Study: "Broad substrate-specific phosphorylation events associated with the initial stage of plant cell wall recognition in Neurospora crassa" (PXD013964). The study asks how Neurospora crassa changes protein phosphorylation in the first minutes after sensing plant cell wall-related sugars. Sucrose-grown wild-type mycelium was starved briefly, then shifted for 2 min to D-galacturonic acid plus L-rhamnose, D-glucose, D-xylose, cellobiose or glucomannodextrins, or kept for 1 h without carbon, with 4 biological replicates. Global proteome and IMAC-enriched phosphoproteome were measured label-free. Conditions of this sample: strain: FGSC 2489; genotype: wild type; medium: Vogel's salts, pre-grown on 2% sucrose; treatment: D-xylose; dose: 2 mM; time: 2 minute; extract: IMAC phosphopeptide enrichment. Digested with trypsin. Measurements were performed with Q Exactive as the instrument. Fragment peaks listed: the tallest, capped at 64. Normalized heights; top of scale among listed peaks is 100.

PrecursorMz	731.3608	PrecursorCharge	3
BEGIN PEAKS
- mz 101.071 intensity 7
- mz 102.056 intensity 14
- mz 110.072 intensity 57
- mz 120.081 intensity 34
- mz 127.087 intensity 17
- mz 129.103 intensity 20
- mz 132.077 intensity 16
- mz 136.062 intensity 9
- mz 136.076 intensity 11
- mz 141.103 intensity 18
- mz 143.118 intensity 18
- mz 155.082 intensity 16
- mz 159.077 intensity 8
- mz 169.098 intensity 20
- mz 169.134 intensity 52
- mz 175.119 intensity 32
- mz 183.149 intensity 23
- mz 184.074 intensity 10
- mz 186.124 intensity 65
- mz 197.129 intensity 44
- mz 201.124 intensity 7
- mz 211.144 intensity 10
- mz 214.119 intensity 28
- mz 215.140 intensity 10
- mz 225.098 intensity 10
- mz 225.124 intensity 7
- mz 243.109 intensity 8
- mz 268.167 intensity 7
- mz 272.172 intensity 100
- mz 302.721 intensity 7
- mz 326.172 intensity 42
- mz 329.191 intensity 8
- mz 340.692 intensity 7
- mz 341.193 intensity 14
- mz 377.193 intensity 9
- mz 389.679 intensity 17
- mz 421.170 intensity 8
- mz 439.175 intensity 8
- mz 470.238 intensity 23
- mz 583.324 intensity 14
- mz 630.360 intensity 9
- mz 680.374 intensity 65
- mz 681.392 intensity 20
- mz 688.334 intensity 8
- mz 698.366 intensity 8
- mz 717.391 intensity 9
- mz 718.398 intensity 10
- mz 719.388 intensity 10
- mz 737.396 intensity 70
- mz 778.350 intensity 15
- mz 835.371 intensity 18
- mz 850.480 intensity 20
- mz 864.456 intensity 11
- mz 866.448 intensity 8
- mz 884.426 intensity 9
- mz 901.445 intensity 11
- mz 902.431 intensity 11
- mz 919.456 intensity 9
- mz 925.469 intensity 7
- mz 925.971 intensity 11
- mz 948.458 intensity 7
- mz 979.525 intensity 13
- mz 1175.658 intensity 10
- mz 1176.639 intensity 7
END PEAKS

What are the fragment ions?
175.119 y1, 272.172 y2, 439.175 y3, 778.350 y6, 389.679 y6 2+, 835.371 y7, 948.458 y8, 214.119 b2, 919.456 b9, 341.193 y3-H3PO4, 470.238 y4-H3PO4, 583.324 y5-H3PO4, 680.374 y6-H3PO4, 340.692 y6-H3PO4 2+, 737.396 y7-H3PO4, 850.480 y8-H3PO4, 979.525 y9-H3PO4, 901.445 b9-H2O, 902.431 b9-NH3, 186.124 a2, 127.087 internal GP-CO, 141.103 internal AP-CO, 155.082 internal GP, 159.077 internal GT, 169.098 internal AP, 169.134 internal PV-CO, 183.149 internal PL-CO, 197.129 internal PV, 211.144 internal PL, 215.140 internal LT, 268.167 internal APV, 326.172 internal PVE, 421.170 internal GTFD, 102.056 imm E, 120.081 imm F

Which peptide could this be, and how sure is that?
NVGTFDLTAPVELGPLES(+79.97)PR
Confidence in the match: almost certain, 99%

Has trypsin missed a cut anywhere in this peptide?
No missed cleavages.

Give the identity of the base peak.
Assignment for m/z 272.172: y2, i.e. the last 2 residues (PR), charge 1+.

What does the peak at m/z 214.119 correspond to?
m/z 214.119 is identified as b2, representing the first 2 residues (NV), charge 1+.

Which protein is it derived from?
PAP2 domain-containing protein (NCU05941, V5IL37), residues 325 to 344.